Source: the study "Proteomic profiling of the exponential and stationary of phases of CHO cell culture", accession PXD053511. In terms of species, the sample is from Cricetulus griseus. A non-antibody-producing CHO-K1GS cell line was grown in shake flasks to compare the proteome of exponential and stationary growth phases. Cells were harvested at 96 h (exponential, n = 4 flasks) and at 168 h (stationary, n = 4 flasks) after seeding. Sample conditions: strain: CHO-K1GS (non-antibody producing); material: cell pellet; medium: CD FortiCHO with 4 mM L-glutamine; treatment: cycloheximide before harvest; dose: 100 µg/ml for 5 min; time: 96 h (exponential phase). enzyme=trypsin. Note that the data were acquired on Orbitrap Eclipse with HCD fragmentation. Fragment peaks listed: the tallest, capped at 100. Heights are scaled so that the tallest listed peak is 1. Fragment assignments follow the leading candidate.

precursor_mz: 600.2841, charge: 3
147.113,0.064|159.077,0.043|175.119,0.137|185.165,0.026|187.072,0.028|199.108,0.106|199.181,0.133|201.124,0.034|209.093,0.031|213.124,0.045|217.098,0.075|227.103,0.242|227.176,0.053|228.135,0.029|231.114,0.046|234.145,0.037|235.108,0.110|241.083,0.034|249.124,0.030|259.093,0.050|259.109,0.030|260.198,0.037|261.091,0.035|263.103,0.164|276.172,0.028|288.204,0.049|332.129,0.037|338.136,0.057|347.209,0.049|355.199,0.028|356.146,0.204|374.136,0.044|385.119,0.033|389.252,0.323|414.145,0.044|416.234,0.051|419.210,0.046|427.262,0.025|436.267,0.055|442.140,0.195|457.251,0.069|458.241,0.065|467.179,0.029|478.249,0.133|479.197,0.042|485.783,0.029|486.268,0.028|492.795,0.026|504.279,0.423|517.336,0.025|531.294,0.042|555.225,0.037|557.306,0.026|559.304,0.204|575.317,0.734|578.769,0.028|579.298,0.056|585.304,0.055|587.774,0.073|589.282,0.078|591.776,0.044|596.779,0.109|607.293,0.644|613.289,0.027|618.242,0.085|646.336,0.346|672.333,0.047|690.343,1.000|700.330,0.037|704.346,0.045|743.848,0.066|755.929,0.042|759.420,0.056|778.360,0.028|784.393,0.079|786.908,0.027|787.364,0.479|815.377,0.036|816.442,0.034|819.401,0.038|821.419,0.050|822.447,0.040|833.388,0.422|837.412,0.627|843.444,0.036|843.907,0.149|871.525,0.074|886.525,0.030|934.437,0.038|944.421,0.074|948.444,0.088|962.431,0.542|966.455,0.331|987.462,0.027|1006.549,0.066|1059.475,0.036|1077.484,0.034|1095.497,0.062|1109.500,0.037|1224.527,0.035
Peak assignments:
159.077	internal DA-CO
175.119	y1+
187.072	internal DA
199.108	internal EP-CO
209.093	internal EP-H2O
227.103	internal EP
231.114	b4-NH3++
235.108	internal FD-CO
241.083	internal EE-H2O
259.093	internal EE
261.091	internal ME
263.103	internal FD
276.172	b2+
288.204	y2+
332.129	internal AME
338.136	internal EPE-H2O
347.209	b3+
356.146	internal EPE
389.252	y3+
419.210	y7++
478.249	b4+
479.197	internal FAME
486.268	y4-H2O+
504.279	y4+
557.306	y5-H2O+
575.317	y5+
579.298	a5+
587.774	y10-H2O++
589.282	b5-H2O+
596.779	y10++
607.293	b5+
618.242	internal PEEFD
672.333	y6-H2O+
690.343	y6+
704.346	b6+
815.377	b7-H2O+
819.401	y7-H2O+
833.388	b7+
837.412	y7+
934.437	a8+
944.421	b8-H2O+
948.444	y8-H2O+
962.431	b8+
966.455	y8+
1077.484	y9-H2O+
1095.497	y9+
1109.500	b9+
1224.527	b10+
Potential peptides:
1. KFAMEPEEFDADTLR - 99%
Modifications: none
Share of listed intensity explained: 69%
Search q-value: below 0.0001
Order not shown by the fragments: K1-F2